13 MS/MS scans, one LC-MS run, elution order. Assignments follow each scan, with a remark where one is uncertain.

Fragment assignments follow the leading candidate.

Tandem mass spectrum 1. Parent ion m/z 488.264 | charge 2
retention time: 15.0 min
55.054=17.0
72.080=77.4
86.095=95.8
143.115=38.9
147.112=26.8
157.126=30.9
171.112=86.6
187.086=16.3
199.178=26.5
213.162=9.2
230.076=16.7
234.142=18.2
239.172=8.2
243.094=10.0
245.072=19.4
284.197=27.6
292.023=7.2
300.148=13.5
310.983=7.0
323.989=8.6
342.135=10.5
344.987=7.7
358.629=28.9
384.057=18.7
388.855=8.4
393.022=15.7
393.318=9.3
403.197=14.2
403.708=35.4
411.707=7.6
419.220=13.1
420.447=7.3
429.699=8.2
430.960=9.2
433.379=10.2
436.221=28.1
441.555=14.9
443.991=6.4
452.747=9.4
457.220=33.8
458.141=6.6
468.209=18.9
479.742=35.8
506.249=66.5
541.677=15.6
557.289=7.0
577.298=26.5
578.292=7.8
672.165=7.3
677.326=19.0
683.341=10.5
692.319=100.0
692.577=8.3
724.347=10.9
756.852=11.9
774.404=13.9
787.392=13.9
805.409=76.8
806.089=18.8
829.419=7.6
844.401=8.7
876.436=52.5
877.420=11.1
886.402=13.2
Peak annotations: 72.080 is V immonium; 86.095 is L/I immonium; 143.115 is a2; 147.112 is y1; 171.112 is b2; 234.142 is y2; 284.197 is b3; 403.197 is y8++; 419.220 is y4; 479.742 is parent-NH3++; 506.249 is y5; 557.289 is b6; 577.298 is y6; 692.319 is y7; 724.347 is b8-H2O; 787.392 is y8-H2O; 805.409 is y8; 829.419 is b9; 876.436 is y9
Ranking:
#1 VALDASGQSK | 90%

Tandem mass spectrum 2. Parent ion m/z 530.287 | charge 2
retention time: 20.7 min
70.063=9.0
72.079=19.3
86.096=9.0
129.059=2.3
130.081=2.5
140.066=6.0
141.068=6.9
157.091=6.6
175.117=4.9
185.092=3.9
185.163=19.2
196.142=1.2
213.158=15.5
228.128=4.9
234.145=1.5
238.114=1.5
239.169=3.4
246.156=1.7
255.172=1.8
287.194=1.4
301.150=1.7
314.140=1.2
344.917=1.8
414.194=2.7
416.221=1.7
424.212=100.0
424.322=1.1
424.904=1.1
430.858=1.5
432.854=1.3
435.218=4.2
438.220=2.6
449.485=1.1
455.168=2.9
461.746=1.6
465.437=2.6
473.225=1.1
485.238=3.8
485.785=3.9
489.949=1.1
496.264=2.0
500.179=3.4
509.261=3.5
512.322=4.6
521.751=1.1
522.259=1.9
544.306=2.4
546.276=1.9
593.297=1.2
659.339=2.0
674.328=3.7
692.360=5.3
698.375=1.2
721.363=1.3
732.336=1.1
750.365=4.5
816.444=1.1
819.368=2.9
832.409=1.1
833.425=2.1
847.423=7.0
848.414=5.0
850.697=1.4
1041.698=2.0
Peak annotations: 70.063 is P immonium; 72.079 is V immonium; 86.096 is L/I immonium; 185.092 is int. PS; 185.163 is a2; 213.158 is b2; 234.145 is y2; 301.150 is int. ASAA; 424.212 is y9++; 485.238 is int. PSASAA; 750.365 is y8; 847.423 is y9
Ranking:
#1 LVPSASAAESK | 65%

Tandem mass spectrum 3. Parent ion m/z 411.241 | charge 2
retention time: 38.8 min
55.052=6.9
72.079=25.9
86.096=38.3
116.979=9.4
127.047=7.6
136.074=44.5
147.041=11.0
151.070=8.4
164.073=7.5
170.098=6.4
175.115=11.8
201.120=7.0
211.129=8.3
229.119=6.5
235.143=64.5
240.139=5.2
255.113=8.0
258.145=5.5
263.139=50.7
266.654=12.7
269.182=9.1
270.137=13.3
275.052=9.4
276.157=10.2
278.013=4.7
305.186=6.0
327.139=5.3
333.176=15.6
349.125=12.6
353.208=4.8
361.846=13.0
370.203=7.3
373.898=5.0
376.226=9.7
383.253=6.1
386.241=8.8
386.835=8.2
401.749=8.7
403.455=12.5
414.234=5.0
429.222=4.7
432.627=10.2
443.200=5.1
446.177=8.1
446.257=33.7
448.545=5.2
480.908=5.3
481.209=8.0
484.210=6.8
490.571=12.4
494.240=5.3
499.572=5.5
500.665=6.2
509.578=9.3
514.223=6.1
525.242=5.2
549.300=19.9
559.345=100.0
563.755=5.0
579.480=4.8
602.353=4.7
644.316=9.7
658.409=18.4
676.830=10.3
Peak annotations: 72.079 is V immonium; 86.096 is L/I immonium; 136.074 is Y immonium; 235.143 is a2; 258.145 is y2-H2O; 263.139 is b2; 276.157 is y2; 333.176 is y3; 376.226 is b3; 446.257 is y4; 559.345 is y5; 658.409 is y6
Ranking:
#1 YVILGEK | 95%

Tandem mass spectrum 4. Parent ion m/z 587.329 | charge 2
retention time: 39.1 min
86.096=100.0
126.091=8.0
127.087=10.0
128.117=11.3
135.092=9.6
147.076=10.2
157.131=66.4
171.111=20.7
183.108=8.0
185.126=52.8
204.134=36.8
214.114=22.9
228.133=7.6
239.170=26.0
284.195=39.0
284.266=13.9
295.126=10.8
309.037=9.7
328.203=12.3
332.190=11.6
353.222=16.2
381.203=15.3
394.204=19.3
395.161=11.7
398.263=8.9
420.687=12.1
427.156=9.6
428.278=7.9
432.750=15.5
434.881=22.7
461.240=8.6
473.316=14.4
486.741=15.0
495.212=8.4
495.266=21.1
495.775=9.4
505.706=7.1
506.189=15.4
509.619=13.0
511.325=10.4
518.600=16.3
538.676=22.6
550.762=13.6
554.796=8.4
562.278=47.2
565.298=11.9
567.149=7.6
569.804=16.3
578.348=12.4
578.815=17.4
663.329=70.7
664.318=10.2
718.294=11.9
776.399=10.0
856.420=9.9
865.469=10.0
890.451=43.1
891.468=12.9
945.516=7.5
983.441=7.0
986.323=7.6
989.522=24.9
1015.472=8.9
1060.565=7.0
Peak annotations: 86.096 is L/I immonium; 157.131 is a2; 171.111 is int. AV; 185.126 is b2; 204.134 is y2; 228.133 is int. NI; 284.195 is b3; 332.190 is y3; 461.240 is y4; 495.266 is y9++; 511.325 is b5; 562.278 is y5; 578.815 is parent-NH3++; 663.329 is y6; 776.399 is y7; 890.451 is y8; 989.522 is y9; 1060.565 is y10
Ranking:
#1 LAVNITTEQGK | 99%

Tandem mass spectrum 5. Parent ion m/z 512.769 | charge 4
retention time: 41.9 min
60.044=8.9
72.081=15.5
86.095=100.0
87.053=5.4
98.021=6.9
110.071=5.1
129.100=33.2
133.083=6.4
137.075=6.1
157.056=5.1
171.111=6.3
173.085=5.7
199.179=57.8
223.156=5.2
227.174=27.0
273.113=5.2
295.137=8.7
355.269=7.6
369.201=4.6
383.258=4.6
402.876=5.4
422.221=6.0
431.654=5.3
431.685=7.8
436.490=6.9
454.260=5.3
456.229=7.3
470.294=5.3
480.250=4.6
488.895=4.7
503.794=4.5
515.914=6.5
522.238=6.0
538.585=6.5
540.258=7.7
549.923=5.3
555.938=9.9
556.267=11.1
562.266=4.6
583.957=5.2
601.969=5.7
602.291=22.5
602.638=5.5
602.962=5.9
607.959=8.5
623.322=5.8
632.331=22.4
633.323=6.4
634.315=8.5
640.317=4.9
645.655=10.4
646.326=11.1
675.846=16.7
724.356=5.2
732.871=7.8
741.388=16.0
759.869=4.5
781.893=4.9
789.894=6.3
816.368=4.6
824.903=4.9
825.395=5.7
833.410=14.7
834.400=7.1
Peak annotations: 60.044 is S immonium; 72.081 is V immonium; 86.095 is L/I immonium; 87.053 is N immonium; 110.071 is H immonium; 171.111 is int. IG; 199.179 is a2; 227.174 is b2; 355.269 is a4; 369.201 is y3; 383.258 is b4; 402.876 is y11+++; 456.229 is y4; 470.294 is b5; 555.938 is y16+++; 607.959 is y18+++; 623.322 is y12-H2O++; 632.331 is y12++; 645.655 is y19+++; 675.846 is y13++; 724.356 is y14-NH3++; 732.871 is y14++; 741.388 is y7; 789.894 is y15++; 824.903 is y16-NH3++; 825.395 is b9-NH3; 833.410 is y16++
Ranking:
#1 IIGVSNNSGSQHLATLSGHR | 99%

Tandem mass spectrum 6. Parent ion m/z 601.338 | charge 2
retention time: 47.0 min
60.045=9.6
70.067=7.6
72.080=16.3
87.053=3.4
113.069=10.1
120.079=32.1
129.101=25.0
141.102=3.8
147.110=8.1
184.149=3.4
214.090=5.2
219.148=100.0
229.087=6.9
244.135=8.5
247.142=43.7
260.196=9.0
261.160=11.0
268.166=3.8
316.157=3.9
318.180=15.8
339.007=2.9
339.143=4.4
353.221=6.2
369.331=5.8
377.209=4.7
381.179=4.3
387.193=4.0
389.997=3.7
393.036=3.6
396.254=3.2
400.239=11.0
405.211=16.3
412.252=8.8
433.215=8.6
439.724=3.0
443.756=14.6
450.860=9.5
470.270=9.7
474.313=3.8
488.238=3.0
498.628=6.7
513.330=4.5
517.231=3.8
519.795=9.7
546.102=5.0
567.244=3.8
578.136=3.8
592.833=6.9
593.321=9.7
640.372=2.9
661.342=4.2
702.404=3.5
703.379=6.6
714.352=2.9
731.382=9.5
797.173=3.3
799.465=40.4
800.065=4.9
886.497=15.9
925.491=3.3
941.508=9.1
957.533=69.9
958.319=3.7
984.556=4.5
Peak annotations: 70.067 is P immonium; 87.053 is N immonium; 120.079 is F immonium; 129.101 is y1-H2O; 147.110 is y1; 261.160 is y2; 433.215 is b3; 592.833 is parent-NH3++; 703.379 is a6; 714.352 is b6-NH3; 731.382 is b6; 941.508 is b8
Ranking:
#1 RFELNAPLNK | 90%

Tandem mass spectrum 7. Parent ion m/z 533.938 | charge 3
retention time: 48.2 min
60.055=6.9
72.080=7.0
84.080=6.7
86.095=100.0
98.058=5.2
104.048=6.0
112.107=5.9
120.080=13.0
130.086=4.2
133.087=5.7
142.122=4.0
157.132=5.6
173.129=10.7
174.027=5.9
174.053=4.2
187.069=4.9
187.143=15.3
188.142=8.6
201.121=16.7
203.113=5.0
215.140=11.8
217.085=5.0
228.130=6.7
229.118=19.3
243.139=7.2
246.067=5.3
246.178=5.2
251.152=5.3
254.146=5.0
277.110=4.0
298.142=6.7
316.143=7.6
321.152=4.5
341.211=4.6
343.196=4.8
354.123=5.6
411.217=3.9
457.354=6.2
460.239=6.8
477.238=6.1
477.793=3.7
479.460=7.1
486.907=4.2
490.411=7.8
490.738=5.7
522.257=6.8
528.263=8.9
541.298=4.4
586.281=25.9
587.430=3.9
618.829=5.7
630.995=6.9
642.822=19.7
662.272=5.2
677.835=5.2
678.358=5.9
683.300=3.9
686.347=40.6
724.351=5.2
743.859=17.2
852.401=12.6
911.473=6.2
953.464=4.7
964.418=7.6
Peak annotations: 84.080 is K-NH3 immonium; 86.095 is L/I immonium; 120.080 is F immonium; 130.086 is y1-NH3; 201.121 is a2; 229.118 is b2; 298.142 is b3-H2O; 411.217 is b4-H2O; 460.239 is y4; 528.263 is parent-NH3+++; 586.281 is y10++; 642.822 is y11++; 677.835 is y12-NH3++; 686.347 is y12++; 743.859 is y13++
Ranking:
#1 LDSIYGSFEKPSEK | 90%

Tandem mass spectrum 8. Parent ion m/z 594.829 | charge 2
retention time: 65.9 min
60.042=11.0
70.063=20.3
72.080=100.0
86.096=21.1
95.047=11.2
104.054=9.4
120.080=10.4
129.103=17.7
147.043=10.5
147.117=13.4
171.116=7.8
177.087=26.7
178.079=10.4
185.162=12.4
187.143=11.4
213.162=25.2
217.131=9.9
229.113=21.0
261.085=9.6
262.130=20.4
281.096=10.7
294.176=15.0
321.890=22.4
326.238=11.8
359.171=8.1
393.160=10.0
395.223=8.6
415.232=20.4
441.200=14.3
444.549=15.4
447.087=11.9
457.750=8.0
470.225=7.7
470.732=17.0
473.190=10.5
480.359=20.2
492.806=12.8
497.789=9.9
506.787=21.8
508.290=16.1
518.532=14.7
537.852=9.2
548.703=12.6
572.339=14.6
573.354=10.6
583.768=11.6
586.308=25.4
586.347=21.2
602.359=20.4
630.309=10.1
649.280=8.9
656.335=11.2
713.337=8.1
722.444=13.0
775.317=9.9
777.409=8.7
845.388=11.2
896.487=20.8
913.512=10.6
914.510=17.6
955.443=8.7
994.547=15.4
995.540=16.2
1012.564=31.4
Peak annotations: 72.080 is V immonium; 86.096 is L/I immonium; 177.087 is y2; 185.162 is a2; 213.162 is b2; 326.238 is b3; 586.308 is parent-NH3++; 649.280 is y7; 845.388 is y9-H2O; 896.487 is b9-NH3; 913.512 is b9; 994.547 is b10-H2O; 995.540 is b10-NH3; 1012.564 is b10
Ranking:
#1 VLLTLDGSNVAS | 90%

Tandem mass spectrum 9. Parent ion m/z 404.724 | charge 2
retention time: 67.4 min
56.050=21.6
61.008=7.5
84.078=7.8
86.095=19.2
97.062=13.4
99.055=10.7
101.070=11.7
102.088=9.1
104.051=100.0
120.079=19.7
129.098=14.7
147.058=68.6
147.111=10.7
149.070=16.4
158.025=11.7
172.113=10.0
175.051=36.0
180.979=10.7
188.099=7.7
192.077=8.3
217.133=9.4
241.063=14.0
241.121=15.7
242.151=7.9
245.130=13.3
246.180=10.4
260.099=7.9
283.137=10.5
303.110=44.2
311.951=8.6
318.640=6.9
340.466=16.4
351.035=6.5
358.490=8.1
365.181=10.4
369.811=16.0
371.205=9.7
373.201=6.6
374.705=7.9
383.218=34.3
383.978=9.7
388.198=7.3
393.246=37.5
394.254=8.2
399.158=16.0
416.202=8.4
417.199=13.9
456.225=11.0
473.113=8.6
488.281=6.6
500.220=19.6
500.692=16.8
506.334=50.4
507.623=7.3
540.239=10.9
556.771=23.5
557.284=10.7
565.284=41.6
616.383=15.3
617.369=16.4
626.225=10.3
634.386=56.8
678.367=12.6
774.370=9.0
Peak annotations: 86.095 is L/I immonium; 104.051 is M immonium; 120.079 is F immonium; 147.111 is y1; 246.180 is y2; 303.110 is b3; 388.198 is a4; 393.246 is y3; 416.202 is b4; 506.334 is y4
Ranking:
#1 MGNLFVK | 85%

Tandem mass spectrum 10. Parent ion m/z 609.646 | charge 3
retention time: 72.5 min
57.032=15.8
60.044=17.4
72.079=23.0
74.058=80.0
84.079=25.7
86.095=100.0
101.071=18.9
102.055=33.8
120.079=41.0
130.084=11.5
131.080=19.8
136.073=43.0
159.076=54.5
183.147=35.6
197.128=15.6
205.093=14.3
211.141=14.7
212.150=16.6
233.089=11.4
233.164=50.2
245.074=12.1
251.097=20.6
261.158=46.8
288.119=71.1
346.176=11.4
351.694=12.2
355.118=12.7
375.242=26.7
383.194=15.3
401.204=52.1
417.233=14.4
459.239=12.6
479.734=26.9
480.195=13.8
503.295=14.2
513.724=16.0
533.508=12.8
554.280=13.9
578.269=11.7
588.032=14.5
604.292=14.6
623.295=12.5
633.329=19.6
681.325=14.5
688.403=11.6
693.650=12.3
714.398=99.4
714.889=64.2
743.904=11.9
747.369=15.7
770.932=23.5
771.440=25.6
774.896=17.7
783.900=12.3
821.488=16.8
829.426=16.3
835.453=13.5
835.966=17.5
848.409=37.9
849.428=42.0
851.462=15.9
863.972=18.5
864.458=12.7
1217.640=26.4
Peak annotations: 60.044 is S immonium; 86.095 is L/I immonium; 101.071 is Q immonium; 102.055 is E immonium; 120.079 is F immonium; 233.164 is a2; 261.158 is b2; 375.242 is y3; 479.734 is y8-H2O++; 503.295 is y4; 688.403 is b7; 747.369 is y6; 774.896 is y14-H2O++; 783.900 is y14++; 848.409 is y7; 851.462 is b8
Ranking:
#1 LFIGGISYQTDEQSLR | 90%

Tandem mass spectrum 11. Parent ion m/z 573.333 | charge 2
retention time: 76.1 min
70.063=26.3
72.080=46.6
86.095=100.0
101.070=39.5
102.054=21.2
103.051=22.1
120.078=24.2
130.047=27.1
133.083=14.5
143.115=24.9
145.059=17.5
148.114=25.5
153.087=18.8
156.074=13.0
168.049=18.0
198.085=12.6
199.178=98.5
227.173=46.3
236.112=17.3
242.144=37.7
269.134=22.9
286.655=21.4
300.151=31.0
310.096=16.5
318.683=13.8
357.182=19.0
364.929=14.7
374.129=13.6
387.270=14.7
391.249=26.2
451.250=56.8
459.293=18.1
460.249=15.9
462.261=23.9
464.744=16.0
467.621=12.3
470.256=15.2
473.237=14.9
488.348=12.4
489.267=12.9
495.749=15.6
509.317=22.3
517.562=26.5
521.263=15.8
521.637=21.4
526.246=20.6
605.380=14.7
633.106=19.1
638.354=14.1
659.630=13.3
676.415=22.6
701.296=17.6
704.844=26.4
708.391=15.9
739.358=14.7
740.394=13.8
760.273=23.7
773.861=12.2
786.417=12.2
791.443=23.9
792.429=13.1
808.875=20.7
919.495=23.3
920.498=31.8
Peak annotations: 72.080 is V immonium; 86.095 is L/I immonium; 101.070 is Q immonium; 120.078 is F immonium; 199.178 is a2; 227.173 is b2; 387.270 is y3; 451.250 is y8-H2O++; 460.249 is y8++; 470.256 is b4; 605.380 is y5; 676.415 is y6; 791.443 is y7; 919.495 is y8
Ranking:
#1 ILQDAFAVLR | 90%

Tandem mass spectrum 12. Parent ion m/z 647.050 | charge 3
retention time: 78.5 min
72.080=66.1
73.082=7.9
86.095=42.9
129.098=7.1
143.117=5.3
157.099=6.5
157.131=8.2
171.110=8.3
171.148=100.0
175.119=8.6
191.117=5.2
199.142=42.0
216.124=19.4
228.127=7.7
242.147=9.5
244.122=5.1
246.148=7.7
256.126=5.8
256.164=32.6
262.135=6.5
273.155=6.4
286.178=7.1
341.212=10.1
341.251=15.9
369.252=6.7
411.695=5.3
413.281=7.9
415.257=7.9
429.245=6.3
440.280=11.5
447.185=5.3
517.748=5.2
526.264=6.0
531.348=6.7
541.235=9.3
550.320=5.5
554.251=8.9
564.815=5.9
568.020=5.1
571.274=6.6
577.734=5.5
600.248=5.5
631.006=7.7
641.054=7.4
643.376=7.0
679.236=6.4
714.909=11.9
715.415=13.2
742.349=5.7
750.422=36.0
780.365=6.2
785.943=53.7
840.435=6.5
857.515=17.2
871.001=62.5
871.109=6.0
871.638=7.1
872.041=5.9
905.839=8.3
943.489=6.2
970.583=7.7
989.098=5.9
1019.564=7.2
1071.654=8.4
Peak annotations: 72.080 is V immonium; 73.082 is V immonium isotope; 86.095 is L/I immonium; 171.148 is a2; 175.119 is y1; 199.142 is b2; 242.147 is int. GLA; 256.164 is b3; 341.251 is a4; 369.252 is b4; 440.280 is b5; 641.054 is parent-H2O+++; 714.909 is y13++; 715.415 is y13++ isotope; 750.422 is y14++; 785.943 is y15++; 857.515 is y7; 871.001 is y17++; 970.583 is y8; 1071.654 is y9
Ranking:
#1 VVGLAAGSNVTLLVDQVKR | 90%

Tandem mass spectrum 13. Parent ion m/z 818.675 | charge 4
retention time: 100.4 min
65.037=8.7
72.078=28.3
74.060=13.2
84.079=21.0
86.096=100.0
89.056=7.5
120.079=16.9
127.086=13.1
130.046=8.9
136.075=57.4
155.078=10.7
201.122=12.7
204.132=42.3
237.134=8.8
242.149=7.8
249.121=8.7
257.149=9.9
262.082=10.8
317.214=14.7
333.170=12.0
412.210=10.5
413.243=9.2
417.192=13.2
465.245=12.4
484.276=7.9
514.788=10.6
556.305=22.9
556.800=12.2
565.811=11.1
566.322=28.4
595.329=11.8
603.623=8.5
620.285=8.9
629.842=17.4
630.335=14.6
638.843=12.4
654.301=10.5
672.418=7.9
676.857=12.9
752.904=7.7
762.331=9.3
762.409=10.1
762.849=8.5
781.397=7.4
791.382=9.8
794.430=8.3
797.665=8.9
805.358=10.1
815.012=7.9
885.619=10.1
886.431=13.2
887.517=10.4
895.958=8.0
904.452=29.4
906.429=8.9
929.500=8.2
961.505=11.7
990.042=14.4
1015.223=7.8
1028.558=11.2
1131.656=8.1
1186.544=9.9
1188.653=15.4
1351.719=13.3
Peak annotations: 72.078 is V immonium; 74.060 is y1++; 86.096 is L/I immonium; 120.079 is F immonium; 136.075 is Y immonium; 201.122 is int. VT; 204.132 is y2; 242.149 is b4-H2O++; 249.121 is int. TF; 317.214 is y3; 465.245 is b9++; 514.788 is b10++; 556.305 is b11-H2O++; 556.800 is b11-NH3++; 566.322 is y10++; 629.842 is b12-H2O++; 630.335 is b12-NH3++; 638.843 is b12++; 672.418 is y6; 752.904 is b14++; 794.430 is b15-H2O++; 887.517 is y8; 904.452 is b17++; 929.500 is b9; 1028.558 is b10; 1131.656 is y10; 1188.653 is y11; 1351.719 is y12
Ranking:
#1 LIHHAVNSGVTFLDTSDIYGPFTNEILLGK | 90%

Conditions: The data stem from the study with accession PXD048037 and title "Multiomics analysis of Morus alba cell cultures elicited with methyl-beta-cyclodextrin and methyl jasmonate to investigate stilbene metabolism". This one is from Morus alba. Morus alba cell suspension cultures were elicited with methyl-beta-cyclodextrin plus methyl jasmonate to study stilbene biosynthesis. Elicited and control cultures were sampled over a time course, and label-free proteomics was run at 24, 48 and 72 hours alongside RNA-seq used to reannotate the genome. Experimental condition: material: suspension culture cells; extract: total protein, phenol extraction, tryptic digest. Proteins were digested with trypsin. Which instrument and fragmentation? 6550 iFunnel Q-TOF LC/MS and CID.